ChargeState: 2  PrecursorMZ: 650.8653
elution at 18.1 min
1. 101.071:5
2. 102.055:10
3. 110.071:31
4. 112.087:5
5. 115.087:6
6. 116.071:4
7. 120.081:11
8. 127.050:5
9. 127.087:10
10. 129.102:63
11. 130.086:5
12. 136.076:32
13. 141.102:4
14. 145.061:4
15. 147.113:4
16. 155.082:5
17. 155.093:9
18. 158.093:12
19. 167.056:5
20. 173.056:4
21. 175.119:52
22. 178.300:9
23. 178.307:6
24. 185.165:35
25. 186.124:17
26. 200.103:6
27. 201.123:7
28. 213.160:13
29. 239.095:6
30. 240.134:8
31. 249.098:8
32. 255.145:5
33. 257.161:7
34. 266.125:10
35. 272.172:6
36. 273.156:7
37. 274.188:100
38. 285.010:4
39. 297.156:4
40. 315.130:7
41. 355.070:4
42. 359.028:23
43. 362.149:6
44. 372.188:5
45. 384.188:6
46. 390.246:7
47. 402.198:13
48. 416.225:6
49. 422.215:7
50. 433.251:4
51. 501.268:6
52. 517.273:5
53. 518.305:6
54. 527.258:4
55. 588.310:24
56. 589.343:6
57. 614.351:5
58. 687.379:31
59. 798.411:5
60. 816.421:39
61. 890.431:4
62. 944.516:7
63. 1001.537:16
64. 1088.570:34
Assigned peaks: y1 = 175.12; y2 = 274.19; y4 = 517.27; y5 = 588.31; y6 = 687.38; y7 = 816.42; y8 = 944.52; y9 = 1001.54; y9++ = 501.27; y10 = 1088.57; b2 = 213.16; b6 = 614.35; y1-NH3 = 158.09; y2-NH3 = 257.16; y3-NH3 = 372.19; y7-H2O = 798.41; a2 = 185.17; internal SG-H2O = 127.05; internal SG = 145.06; internal GK = 186.12; internal AQ = 200.10; internal LS = 201.12; internal SGK-H2O = 255.15; internal SGK = 273.16; internal AQD = 315.13; internal SGKE = 402.20; immonium Q = 101.07; immonium E = 102.06; immonium R-NH3 = 112.09
Putative peptide: VLSGKEVAQDVR
Estimated confidence: confident
Also possible: none
Modified residues: none | Elemental formula: C55H97N17O19 | Mass error: +1.1 ppm | Explained intensity: 59% | Backbone bonds with an ion: 9 of 11 | Protein: C-1-tetrahydrofolate synthase, cytoplasmic (O3P69_012202, A0AAW0TC43) | Protein positions: 84-95 | Organism: Scylla paramamosain

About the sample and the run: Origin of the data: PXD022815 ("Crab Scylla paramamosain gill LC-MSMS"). Species sampled: Scylla paramamosain. Proteins were digested with trypsin. The fragmentation method was HCD, and the measurements were made on Orbitrap Fusion Lumos.